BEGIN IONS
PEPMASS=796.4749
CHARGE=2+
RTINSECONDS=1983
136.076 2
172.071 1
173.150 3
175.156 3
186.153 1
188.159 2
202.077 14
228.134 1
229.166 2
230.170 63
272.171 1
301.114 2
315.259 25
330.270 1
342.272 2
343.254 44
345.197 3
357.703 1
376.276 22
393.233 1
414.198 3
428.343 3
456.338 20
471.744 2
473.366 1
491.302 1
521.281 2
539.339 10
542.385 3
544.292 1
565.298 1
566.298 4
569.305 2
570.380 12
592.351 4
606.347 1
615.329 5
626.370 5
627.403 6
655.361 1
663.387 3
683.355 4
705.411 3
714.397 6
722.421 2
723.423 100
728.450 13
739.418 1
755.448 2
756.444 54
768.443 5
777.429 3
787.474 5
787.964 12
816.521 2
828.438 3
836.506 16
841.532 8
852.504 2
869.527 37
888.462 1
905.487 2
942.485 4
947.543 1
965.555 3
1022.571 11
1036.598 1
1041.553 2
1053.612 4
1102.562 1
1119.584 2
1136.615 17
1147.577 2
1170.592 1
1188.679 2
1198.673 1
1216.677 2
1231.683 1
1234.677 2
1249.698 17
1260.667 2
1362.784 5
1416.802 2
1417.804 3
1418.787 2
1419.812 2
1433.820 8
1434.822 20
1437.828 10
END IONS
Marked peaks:
mz,ion
376.276,y1+
539.339,y2+
626.370,y3+
723.423,y4+
836.506,y5+
965.555,y6+
1022.571,y7+
1136.615,y8+
1249.698,y9+
343.254,b1+
456.338,b2+
570.380,b3+
627.403,b4+
756.444,b5+
869.527,b6+
1053.612,b8+
1216.677,b9+
705.411,y4-H2O+
947.543,y6-H2O+
1119.584,y8-NH3+
1231.683,y9-H2O+
739.418,b5-NH3+
852.504,b6-NH3+
1198.673,b9-H2O+
315.259,a1+
428.343,a2+
542.385,a3+
728.450,a5+
841.532,a6+
1188.679,a9+
787.474,p-H2O++
787.964,p-NH3++
172.071,internal-NG
228.134,internal-IN
301.114,internal-NGE
414.198,internal-INGE
136.076,immonium Y
230.170,intact tag
Shortlist:
* (tmt)-IINGEIPSYK(tmt) - 0.99
PTMs: a TMT 6/10/11-plex tag on the N-terminus and a TMT 6/10/11-plex tag on K10
Calculated mass: 1590.9387 Da
Precursor mass error: -2.2 ppm
Share of listed intensity explained: 77%
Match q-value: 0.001
Order taken from the database: none
Further peaks fit a co-eluting peptide: (tmt)-AENAVNNVENSLQNATDK(tmt) (3+), giving y2+ 491.302, b3+ 544.292, y3+ 592.351, b4+ 615.329, y4+ 663.387, b5+ 714.397, y5+ 777.429, b6+ 828.438, y6+ 905.487, b7+ 942.485, b8+ 1041.553, b9+ 1170.592

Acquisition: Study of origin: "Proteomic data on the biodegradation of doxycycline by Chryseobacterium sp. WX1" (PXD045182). This one is from Chryseobacterium sp. P567. The protein sample was treated with trypsin for digestion. Instrument used: Orbitrap Exploris 480. Fragmentation used: HCD.